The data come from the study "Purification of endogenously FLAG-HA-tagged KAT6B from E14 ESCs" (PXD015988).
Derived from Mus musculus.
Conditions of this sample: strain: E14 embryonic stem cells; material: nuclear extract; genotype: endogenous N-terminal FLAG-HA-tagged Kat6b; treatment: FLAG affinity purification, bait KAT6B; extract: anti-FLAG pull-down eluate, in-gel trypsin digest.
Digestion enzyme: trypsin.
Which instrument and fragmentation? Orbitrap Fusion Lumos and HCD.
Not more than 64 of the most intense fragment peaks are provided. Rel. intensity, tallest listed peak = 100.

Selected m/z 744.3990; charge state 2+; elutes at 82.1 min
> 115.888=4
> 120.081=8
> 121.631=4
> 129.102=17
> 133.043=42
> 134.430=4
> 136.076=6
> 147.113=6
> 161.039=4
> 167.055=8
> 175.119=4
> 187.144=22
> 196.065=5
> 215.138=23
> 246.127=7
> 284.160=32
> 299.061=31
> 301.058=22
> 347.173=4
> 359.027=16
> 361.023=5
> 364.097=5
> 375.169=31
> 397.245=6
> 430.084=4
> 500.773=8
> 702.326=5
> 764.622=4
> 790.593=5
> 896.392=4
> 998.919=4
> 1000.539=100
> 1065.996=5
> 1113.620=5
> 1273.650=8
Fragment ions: 175.119 y1, 1000.539 y9, 500.773 y9++, 1113.620 y10, 1273.650 y11, 215.138 b2, 375.169 b3, 187.144 a2, 347.173 a3, 133.043 imm(C(cam))
Top candidate: TLC[+57.0215]IPTNTTPTLR
Probability: 0.90
Elemental formula: C63H110N18O21S
Error: +1.4 ppm
Organism: Mus musculus
Order not shown by the fragments: T1-L2, P5-L12